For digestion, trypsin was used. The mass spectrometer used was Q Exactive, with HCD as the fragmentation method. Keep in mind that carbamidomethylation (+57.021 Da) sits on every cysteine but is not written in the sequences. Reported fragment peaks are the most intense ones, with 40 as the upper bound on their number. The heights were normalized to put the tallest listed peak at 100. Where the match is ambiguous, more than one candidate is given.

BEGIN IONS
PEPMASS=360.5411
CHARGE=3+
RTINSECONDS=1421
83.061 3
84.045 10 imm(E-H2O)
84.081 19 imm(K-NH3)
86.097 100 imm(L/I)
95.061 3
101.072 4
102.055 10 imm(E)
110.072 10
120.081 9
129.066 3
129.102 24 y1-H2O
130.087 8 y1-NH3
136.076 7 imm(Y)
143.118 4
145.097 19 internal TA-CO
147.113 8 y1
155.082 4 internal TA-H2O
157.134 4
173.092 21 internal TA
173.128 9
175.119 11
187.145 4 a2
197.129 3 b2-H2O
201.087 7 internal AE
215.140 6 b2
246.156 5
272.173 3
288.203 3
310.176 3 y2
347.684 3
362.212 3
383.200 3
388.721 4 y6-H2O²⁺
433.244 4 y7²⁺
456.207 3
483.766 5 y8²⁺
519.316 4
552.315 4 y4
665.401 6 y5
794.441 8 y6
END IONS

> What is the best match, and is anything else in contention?
ITAELNKYK, high, 99%